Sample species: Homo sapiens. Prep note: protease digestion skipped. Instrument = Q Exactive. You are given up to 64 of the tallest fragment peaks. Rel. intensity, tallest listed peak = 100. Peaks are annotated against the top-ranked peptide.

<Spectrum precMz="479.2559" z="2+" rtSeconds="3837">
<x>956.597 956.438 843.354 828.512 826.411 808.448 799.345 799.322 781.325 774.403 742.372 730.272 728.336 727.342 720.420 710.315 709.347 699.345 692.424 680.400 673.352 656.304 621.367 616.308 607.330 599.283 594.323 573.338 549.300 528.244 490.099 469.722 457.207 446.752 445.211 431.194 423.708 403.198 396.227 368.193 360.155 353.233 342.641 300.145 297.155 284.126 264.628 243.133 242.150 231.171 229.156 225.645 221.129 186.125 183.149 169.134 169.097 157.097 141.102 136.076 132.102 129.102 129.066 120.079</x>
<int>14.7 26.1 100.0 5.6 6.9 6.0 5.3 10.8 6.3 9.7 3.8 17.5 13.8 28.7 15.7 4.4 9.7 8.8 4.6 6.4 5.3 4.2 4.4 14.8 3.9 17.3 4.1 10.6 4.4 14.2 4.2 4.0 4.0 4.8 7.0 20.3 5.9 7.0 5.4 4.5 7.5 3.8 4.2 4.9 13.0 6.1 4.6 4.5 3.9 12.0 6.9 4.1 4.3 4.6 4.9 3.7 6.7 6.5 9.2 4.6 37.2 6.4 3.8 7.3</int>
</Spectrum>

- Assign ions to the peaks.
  [(132.10, "y1 +L"), (231.17, "y2 +V"), (169.10, "b2 +AP"), (284.13, "b3 +D"), (431.19, "b4 +F"), (528.24, "b5 +P"), (599.28, "b6 +A"), (727.34, "b7 +Q"), (826.41, "b8 +V"), (710.32, "b7-NH3"), (141.10, "a2"), (403.20, "a4"), (699.35, "a7"), (297.16, "internal PAQ"), (360.16, "internal PDF"), (396.23, "internal PAQV"), (457.21, "internal PDFP"), (656.30, "internal PDFPAQ"), (120.08, "imm. F")]

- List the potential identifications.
  APDFPAQVL (0.98)

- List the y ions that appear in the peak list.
  y1 and y2.

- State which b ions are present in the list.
  b2, b3, b4, b5, b6, b7 and b8.

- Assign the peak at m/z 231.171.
  The peak at m/z 231.171 is assigned to y2, which represents the last 2 residues (VL), charge 1+.